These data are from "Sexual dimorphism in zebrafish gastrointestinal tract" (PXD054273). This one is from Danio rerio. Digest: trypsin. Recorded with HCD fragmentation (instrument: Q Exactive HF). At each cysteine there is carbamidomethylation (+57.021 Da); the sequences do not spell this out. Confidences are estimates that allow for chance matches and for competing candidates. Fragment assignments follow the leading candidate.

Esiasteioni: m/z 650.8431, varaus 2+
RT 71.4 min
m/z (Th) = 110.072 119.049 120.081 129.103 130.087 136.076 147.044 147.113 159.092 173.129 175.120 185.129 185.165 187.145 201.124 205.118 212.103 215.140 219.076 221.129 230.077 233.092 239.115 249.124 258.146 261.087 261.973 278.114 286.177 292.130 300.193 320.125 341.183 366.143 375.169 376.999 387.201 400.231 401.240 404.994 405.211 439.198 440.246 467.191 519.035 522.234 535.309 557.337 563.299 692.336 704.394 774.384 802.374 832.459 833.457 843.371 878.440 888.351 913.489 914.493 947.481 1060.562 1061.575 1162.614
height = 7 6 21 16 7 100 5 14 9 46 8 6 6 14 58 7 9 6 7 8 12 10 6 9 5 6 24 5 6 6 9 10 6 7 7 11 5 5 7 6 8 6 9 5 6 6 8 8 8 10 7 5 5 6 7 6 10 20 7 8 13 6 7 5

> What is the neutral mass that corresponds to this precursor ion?
(m/z − 1.00728) × 2 = 1299.672 Da.

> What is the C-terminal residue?
It is serine (S).

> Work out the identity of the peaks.
- F immonium, 120.081
- Y immonium, 136.076
- a2, 173.129
- b2, 201.124
- y2, 205.118
- VTG internal, 258.146
- b3, 300.193
- b4, 401.240
- TGVF internal, 405.211
- FYQ internal, 439.198
- b5-18, 440.246
- b6, 557.337
- b7, 704.394

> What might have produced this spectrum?
SLVTGVFYQTVS 98%